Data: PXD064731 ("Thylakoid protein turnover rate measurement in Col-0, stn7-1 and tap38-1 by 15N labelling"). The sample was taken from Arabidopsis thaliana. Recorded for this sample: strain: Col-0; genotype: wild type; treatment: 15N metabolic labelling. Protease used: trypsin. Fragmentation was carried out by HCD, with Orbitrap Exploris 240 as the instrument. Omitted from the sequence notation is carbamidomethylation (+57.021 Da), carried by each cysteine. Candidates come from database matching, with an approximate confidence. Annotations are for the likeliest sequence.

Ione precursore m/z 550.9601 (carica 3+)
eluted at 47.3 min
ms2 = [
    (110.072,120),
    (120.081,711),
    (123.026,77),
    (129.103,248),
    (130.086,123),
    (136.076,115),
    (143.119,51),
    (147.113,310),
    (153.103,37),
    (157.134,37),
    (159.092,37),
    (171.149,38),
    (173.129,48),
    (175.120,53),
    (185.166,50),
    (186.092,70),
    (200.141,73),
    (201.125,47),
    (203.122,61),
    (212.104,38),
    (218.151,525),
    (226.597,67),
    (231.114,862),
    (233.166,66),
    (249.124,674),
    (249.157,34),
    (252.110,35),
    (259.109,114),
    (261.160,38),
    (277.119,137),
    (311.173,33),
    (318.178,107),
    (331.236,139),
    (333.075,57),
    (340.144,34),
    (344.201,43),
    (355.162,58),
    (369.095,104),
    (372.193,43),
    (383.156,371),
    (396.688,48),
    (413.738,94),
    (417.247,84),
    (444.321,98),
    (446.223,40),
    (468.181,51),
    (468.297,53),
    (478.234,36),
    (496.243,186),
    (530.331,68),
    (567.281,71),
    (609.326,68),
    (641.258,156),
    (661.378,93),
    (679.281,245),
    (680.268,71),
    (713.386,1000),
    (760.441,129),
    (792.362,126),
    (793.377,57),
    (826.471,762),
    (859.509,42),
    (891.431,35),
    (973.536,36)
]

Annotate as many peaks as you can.
- y1, 147.113
- y2, 261.160
- y3, 318.178
- y4, 417.247
- y5, 530.331
- y6, 661.378
- y7, 760.441
- y8, 859.509
- b2, 252.110
- b4, 468.181
- b6, 679.281
- b6^2+, 340.144
- b7, 792.362
- b7^2+, 396.688
- b8, 891.431
- b8^2+, 446.223
- y1-H2O, 129.103
- y1-NH3, 130.086
- imm(H), 110.072

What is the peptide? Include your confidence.
NHTDPNIVVMLVGNK (confidence 99%)

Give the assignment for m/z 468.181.
m/z 468.181 corresponds to b4, i.e. the first 4 residues (NHTD), charge 1+.

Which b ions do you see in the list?
b2, b4, b6, b7 and b8.